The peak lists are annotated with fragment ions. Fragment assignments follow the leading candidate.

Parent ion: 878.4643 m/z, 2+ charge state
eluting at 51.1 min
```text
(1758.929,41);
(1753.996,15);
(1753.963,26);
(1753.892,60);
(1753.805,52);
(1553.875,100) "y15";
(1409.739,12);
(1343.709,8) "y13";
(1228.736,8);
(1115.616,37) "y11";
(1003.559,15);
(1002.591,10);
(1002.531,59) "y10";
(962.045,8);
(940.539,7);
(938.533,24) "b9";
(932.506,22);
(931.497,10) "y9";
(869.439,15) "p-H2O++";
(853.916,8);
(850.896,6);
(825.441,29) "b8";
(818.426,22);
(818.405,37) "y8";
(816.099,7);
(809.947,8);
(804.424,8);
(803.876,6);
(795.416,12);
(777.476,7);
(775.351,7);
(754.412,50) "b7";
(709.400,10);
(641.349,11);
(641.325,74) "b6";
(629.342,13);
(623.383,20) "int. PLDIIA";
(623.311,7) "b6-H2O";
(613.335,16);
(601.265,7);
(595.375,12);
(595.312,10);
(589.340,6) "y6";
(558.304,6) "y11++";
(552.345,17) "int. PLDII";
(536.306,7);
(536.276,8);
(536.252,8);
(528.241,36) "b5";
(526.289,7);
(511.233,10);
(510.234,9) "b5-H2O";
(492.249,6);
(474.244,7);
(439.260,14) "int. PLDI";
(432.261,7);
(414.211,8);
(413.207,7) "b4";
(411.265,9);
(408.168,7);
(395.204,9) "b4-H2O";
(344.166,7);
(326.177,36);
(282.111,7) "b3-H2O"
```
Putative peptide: DSPLDIIAINDTGGVKQ
Confidence: 90%
Mods: none
Cleavages seen: 8 of 16
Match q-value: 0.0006
Observed mass: 1754.914 Da
Specificity: one end was not made by the enzyme
Residues the ladder does not order: D1-S2, P3-L4, N10-D11, T12-Q17

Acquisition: The biological material was derived from Arabidopsis thaliana. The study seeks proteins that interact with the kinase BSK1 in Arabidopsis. Conditions of this sample: material: seedlings; time: 10 days; extract: anti-GFP immunoprecipitation. The digestion used trypsin. Acquired on timsTOF Pro with CID.